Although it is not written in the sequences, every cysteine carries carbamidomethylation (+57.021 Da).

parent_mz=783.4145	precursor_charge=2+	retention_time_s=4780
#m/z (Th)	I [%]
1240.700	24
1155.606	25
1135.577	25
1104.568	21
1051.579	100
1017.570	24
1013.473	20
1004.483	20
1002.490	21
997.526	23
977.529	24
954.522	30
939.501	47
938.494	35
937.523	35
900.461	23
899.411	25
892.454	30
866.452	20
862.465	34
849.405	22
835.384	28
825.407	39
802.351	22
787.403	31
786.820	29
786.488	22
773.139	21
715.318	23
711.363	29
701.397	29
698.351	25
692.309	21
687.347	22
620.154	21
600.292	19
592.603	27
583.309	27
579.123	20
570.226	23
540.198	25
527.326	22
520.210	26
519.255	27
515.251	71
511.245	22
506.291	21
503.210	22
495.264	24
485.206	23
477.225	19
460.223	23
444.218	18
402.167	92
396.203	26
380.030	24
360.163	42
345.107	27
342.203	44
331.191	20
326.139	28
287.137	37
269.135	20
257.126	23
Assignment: [+42.0106]-LMDIIINSLYSNK
Probability: 0.90
Modifications: acetylation on the N-terminus
Formula: C70H116N16O22S
Explained intensity: 27%
Bonds covered: 7 of 12
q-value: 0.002
Measured neutral mass: 1564.814 Da
Order not shown by the fragments: L1-M2, S8-L9, Y10-K13
Ions assigned:
y4 511.245
y6 711.363
y7 825.407
y8 938.494
y9 1051.579
b2 287.137
b3 402.167
b4 515.251
b2-H2O 269.135
internal DII 342.203

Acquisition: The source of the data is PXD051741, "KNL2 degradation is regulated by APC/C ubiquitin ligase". In terms of species, the sample is from Arabidopsis thaliana. Recorded for this sample: extract: IgG bead affinity purification, in-gel tryptic digest. Proteins were subjected to digestion with trypsin. The data come from maXis.